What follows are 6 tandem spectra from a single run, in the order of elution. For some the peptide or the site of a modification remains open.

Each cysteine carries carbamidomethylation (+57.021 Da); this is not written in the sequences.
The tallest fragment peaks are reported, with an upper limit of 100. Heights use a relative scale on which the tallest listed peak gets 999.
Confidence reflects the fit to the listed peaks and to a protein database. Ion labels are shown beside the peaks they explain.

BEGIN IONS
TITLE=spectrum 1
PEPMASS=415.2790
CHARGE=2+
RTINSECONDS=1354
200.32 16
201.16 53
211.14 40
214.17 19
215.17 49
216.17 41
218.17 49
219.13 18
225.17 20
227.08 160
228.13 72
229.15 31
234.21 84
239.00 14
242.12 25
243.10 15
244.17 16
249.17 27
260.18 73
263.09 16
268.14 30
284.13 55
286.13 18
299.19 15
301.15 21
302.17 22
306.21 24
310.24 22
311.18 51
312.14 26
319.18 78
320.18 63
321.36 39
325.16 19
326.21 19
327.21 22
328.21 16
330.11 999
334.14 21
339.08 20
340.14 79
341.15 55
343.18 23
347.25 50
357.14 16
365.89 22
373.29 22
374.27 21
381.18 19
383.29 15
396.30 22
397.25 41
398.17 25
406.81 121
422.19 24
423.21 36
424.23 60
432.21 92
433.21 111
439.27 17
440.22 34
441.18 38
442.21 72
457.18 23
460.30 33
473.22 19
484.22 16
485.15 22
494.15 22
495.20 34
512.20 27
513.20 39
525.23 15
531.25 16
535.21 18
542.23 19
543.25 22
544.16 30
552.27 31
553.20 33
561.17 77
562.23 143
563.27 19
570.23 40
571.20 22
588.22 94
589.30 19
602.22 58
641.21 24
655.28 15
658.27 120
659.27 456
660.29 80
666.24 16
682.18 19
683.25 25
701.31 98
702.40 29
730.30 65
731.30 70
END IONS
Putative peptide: unassigned

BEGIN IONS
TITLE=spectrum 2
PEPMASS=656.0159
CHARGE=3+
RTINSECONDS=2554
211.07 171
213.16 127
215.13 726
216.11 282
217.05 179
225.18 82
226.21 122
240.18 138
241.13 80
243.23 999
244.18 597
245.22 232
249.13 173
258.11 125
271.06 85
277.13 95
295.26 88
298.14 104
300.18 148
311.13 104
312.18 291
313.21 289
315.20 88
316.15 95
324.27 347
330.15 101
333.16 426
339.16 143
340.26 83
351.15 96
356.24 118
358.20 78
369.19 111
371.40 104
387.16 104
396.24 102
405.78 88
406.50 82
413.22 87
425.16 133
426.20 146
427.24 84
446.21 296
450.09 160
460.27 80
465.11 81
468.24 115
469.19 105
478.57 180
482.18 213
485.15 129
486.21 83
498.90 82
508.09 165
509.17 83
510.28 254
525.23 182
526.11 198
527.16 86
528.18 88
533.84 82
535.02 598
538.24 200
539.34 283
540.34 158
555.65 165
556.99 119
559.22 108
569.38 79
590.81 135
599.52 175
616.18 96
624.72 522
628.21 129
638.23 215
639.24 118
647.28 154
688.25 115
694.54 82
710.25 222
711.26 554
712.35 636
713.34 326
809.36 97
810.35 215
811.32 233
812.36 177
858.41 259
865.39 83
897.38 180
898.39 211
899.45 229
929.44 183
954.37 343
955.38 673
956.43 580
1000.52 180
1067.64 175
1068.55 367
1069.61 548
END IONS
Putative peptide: no peptide assigned

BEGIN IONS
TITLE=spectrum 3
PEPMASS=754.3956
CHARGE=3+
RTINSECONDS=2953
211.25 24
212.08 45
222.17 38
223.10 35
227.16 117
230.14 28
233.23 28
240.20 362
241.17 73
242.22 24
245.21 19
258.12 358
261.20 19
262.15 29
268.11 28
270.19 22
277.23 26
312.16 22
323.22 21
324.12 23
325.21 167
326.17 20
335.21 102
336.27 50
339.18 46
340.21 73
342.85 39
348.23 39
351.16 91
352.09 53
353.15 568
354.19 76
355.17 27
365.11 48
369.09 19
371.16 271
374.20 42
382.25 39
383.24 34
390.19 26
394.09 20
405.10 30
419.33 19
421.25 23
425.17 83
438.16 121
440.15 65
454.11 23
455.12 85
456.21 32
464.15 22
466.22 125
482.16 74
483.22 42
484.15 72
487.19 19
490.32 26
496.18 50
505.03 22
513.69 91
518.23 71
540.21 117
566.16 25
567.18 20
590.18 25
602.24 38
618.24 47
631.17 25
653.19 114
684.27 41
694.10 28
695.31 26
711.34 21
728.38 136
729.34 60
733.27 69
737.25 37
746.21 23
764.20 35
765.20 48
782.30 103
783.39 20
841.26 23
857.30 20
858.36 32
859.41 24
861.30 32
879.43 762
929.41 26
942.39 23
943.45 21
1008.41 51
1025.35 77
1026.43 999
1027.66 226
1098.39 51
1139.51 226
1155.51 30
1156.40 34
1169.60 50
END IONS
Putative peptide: no confident match

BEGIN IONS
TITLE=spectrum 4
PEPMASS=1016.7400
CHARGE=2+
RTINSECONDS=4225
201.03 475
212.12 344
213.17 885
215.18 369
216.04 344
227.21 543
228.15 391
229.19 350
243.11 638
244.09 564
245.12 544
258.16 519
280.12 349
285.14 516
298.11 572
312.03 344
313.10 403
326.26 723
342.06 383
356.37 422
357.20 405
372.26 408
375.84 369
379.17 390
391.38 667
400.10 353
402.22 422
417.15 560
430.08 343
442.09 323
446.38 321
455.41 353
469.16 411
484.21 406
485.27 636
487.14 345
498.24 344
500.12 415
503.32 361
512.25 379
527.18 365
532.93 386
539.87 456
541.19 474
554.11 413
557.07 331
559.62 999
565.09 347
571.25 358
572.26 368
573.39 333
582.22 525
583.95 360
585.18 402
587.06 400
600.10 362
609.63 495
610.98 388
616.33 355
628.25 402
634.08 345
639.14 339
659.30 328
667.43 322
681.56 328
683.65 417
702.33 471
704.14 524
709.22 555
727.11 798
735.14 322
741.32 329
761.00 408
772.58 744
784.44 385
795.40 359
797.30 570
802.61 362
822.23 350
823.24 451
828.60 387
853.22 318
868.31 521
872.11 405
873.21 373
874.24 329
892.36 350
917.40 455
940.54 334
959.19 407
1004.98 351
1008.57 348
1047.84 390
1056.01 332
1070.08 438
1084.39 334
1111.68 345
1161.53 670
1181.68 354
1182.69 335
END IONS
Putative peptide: no reliable match

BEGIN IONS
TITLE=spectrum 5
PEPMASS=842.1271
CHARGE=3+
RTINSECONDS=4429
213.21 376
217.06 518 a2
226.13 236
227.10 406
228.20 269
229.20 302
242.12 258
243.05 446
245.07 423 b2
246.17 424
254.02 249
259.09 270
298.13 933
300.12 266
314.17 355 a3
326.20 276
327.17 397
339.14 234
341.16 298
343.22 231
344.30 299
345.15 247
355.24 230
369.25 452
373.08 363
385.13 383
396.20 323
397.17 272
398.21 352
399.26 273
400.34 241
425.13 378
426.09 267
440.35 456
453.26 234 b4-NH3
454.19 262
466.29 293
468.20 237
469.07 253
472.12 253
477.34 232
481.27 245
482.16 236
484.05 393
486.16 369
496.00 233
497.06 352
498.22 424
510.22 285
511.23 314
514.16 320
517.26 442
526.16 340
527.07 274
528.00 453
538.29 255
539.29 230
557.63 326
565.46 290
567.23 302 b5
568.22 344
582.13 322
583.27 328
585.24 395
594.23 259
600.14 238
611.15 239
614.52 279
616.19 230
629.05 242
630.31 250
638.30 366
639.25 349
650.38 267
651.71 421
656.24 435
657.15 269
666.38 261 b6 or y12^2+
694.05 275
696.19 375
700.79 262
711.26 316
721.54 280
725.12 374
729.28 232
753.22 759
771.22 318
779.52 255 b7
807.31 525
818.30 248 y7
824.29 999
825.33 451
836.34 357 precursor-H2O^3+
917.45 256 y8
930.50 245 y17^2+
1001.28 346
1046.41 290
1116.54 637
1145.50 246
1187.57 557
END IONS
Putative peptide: LMPQPVLTAELIEGDVIELTNTK
Certainty: 40%

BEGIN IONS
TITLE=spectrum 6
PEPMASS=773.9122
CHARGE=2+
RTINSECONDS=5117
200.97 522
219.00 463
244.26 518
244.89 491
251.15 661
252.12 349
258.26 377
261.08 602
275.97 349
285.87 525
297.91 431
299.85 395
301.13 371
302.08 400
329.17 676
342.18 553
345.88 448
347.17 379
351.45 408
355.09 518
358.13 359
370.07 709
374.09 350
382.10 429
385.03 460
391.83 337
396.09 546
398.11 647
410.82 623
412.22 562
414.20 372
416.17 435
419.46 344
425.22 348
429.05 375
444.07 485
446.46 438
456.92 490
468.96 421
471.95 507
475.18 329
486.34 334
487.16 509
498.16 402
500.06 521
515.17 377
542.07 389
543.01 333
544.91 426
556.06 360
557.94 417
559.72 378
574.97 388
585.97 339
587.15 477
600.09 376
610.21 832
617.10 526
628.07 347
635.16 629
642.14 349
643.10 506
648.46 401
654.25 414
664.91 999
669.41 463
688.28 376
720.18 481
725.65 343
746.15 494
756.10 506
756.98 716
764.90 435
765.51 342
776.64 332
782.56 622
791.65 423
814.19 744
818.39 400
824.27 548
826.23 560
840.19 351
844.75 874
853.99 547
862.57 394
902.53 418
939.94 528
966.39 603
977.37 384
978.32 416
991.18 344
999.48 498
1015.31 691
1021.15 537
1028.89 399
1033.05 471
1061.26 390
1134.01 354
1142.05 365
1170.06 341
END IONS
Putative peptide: unidentified

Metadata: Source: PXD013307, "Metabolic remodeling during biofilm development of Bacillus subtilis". organism=Bacillus subtilis subsp. subtilis NCIB 3610 = ATCC 6051 = DSM 10. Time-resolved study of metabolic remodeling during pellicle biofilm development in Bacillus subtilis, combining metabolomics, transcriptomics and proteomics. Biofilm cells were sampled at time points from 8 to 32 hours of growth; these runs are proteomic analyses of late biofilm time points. Conditions of this sample: strain: NCIB 3610; material: pellicle biofilm cells; time: 32 h. Cleaved with trypsin. Fragment ions were generated by HCD. Fragment m/z values are accurate only to about 0.5.